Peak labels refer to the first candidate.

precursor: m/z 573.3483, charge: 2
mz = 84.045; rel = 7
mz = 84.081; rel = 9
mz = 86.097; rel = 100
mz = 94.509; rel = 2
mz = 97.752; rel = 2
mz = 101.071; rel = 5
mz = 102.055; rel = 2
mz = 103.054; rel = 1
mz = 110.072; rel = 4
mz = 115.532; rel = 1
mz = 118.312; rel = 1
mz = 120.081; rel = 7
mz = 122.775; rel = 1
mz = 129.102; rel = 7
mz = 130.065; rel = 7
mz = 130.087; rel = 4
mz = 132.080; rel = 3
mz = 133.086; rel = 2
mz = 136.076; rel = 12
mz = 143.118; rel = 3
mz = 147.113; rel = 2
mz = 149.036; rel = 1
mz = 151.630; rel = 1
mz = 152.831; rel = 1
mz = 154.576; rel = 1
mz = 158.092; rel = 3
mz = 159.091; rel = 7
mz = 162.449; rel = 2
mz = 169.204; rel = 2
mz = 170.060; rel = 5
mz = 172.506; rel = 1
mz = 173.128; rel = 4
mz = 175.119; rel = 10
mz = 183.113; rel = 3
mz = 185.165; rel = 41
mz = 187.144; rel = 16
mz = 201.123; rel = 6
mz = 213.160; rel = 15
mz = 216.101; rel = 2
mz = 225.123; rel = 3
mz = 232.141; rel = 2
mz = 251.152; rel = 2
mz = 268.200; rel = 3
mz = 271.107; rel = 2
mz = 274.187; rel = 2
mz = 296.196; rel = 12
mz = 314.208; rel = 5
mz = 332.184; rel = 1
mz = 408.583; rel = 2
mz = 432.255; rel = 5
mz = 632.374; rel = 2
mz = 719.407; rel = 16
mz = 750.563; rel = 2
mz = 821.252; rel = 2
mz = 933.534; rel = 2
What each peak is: {"y1 +R": 175.119, "y4 +GSI": 432.255, "y6 +SL": 632.374, "y7 +S": 719.407, "y9 +TI": 933.534, "b2 +IV": 213.160, "b3 +T": 314.208, "y1-NH3": 158.092, "b3-H2O": 296.196, "a2": 185.165, "internal VT-CO": 173.128, "internal VT-H2O": 183.113, "internal VT": 201.123, "immonium L/I": 86.097}
Rank 1: IVTISSLGSIR (prob. 0.99)
PTMs: none | Elemental formula: C50H92N14O16 | Mass error: +0.4 ppm | Explained intensity: 62% | Bond coverage: 6 of 10 | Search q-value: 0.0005 | Protein's organism: Priestia megaterium | Precursor neutral mass: 1144.682 Da

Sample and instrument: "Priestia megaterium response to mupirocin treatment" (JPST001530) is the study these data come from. Source species: Priestia megaterium NBRC 15308 = ATCC 14581. Conditions of this sample: strain: NBRC 15308 (ATCC 14581). The sample was digested using trypsin. Mass spectrometer: Q Exactive.